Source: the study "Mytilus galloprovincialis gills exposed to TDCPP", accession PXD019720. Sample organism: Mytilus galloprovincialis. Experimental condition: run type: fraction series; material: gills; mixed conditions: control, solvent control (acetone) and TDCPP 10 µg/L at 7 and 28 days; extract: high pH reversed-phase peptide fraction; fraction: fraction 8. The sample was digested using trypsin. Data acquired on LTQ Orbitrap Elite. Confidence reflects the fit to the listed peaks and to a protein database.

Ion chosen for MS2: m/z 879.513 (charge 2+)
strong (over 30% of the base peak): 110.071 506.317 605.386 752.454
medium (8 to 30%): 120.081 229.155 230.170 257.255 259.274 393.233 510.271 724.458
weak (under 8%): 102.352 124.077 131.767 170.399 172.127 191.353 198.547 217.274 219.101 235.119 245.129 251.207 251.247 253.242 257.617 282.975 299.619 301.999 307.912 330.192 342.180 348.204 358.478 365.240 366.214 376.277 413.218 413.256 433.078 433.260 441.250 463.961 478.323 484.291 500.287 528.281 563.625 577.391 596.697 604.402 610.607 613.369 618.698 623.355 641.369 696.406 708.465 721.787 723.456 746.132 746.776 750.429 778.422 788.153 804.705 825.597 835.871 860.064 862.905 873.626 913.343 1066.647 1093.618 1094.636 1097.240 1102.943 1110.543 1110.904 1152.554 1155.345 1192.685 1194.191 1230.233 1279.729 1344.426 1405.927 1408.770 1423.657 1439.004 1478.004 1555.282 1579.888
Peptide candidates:
- (+229.16)-YIVFPPFVSIHPL: 99%
Modifications: a TMT 6/10/11-plex tag on the N-terminus
Calculated mass: 1757.0119 Da
Matched intensity: 69%
Bonds covered: 9 of 12
Organism: Mytilus galloprovincialis
Order taken from the database: P5-F7, P12-L13
Fragment matches: y2 (229.16), y3 (366.21), b1 (393.23), b2 (506.32), b3 (605.39), b4 (752.45), b7 (1093.62), b8 (1192.69), b9 (1279.73), y3-H2O (348.20), a1 (365.24), a2 (478.32), a3 (577.39), a4 (724.46), int(HP) (235.12), int(FP) (245.13), int(FPP) (342.18), int(VFPP) (441.25), int(PPFVS) (528.28), int(PPFVSI) (641.37), imm H (110.07), imm F (120.08), intact tag (230.17)